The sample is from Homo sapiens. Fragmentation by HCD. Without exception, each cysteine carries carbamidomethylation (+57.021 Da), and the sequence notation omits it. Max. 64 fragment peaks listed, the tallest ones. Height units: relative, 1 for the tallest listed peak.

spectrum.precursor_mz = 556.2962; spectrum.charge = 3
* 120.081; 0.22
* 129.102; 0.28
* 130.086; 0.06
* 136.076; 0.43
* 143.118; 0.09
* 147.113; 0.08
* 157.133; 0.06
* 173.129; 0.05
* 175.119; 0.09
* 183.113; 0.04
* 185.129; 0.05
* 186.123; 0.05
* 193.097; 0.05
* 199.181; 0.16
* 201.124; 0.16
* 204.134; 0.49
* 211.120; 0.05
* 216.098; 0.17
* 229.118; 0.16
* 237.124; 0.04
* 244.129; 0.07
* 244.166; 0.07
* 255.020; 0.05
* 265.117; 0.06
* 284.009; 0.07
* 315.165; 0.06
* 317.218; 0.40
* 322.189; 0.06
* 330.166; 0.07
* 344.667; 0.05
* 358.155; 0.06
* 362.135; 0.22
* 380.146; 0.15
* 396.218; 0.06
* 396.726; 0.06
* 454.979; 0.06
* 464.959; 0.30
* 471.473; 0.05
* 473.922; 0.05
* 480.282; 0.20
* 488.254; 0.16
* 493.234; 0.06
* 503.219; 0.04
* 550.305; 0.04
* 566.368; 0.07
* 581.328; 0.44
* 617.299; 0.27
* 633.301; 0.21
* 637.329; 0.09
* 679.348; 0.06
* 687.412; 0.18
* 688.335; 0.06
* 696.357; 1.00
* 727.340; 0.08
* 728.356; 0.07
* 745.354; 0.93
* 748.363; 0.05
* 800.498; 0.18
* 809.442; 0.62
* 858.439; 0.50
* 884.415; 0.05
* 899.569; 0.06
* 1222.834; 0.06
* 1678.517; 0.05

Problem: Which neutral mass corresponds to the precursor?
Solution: 1665.867 Da, where the mass equals 3 times (m/z − 1.00728).

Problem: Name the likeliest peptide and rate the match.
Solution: KDMLEAGILDTYLGK - very high, 99%

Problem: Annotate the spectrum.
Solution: 147.113 y1 +K; 204.134 y2 +G; 317.218 y3 +L; 480.282 y4 +Y; 581.328 y5 +T; 696.357 y6 +D; 809.442 y7 +L; 244.129 b2 +KD; 488.254 b4 +ML; 617.299 b5 +E; 688.335 b6 +A; 344.667 b6^2+; 745.354 b7 +G; 858.439 b8 +I; 129.102 y1-18; 130.086 y1-17; 186.123 y2-18; 396.218 y7-18^2+; 727.340 b7-18; 201.124 internal LD-28; 229.118 internal LD; 237.124 internal TY-28; 265.117 internal TY; 330.166 internal LDT; 362.135 internal DTY-18; 380.146 internal DTY; 136.076 imm Y

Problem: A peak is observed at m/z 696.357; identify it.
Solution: The annotation at m/z 696.357 is y6, which stands for the last 6 residues (DTYLGK), charge 1+.

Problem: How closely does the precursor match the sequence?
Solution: Calculated m/z 556.2955 implies an error of +1.2 ppm.

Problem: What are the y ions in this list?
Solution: y1, y2, y3, y4, y5, y6 and y7.

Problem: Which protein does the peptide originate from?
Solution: T-complex protein 1 subunit theta (CCT8, P50990), residues 490 to 504.